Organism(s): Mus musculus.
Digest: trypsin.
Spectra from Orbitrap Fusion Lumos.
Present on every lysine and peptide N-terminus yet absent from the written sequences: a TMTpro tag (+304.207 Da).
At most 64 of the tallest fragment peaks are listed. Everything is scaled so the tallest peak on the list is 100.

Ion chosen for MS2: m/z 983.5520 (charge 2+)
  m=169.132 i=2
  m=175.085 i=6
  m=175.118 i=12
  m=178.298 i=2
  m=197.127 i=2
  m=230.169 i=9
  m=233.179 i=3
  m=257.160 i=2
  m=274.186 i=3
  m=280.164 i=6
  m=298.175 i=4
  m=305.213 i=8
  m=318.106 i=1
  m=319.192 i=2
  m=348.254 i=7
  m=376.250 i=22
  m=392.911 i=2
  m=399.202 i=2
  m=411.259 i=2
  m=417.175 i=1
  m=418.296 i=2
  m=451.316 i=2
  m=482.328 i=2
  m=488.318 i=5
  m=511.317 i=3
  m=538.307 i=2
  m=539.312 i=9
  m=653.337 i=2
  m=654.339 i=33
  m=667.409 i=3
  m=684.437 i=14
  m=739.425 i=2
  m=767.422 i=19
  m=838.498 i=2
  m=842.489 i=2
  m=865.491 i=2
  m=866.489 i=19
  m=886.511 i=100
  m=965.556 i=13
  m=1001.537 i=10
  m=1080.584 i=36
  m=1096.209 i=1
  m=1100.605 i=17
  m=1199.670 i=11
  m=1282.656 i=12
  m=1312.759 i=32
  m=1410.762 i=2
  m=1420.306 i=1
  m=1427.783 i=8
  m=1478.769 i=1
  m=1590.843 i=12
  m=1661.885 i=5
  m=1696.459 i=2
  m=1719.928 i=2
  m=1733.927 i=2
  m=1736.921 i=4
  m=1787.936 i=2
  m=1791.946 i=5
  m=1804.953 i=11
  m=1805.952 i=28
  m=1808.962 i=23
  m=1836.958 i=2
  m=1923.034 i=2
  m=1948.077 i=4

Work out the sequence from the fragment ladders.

The precursor, m/z 983.5520 with charge state 2+, has neutral mass 1965.089 Da.

In the y series, reading runs from the C-terminus and begins at water plus a proton (19.018):
y1 175.118: +156.100 = R
y2 274.186: +99.068 = V
y4 488.318: +214.132 = a gap, perhaps L/I + T
y6 684.437: +196.119 = a gap, perhaps P + V
y ion 886.511: +202.074 = a gap, perhaps A + M, or C + V, or D + S
y ion 1001.537: +115.026 = D
y ion 1100.605: +99.068 = V
y ion 1199.670: +99.065 = V
y ion 1312.759: +113.089 = L/I
y ion 1427.783: +115.024 = D
y ion 1590.843: +163.060 = Y
Subtract the last y ion from the whole peptide (MH+): 375.25 = A with the terminal +304.21

b ions: N-terminus first, starting mass one proton (1.007):
b1 376.250: +375.243 = A with the terminal +304.21
b2 539.312: +163.062 = Y
b3 654.339: +115.027 = D
b4 767.422: +113.083 = L/I
b5 866.489: +99.067 = V
b6 965.556: +99.067 = V
b7 1080.584: +115.028 = D
b ion 1282.656: +202.072 = a gap, perhaps A + M, or C + V, or D + S
b ion 1478.769: +196.113 = a gap, perhaps P + V

That gives AYDLVVD[202.072][196.113][214.132]VR; these steps do not settle the rest. Mass does not tell L from I, so L stands for either.

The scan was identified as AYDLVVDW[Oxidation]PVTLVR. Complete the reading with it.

Gap 202.072 -> W[Oxidation] (202.074)
Gap 196.113 -> PV (196.121)
Gap 214.132 -> TL (214.132)
The peptide's calculated mass is 1965.090 Da.

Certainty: probable
Annotation: {"175.12": "y1", "274.19": "y2", "488.32": "y4", "684.44": "y6", "886.51": "y7", "1001.54": "y8", "1100.61": "y9", "1199.67": "y10", "1312.76": "y11", "1427.78": "y12", "1590.84": "y13", "376.25": "b1", "539.31": "b2", "654.34": "b3", "767.42": "b4", "866.49": "b5", "965.56": "b6", "1080.58": "b7", "1282.66": "b8", "1478.77": "b10", "257.16": "y2-NH3", "667.41": "y6-NH3", "1410.76": "y12-NH3", "348.25": "a1", "511.32": "a2", "739.43": "a4", "838.50": "a5", "169.13": "int(PV-CO)", "197.13": "int(PV)", "280.16": "int(PVT-H2O)", "298.18": "int(PVT)", "318.11": "int(DW[Oxidation])", "399.20": "int(W[Oxidation]PV)", "411.26": "int(PVTL)", "417.18": "int(VDW[Oxidation])", "305.21": "cleaved tag"}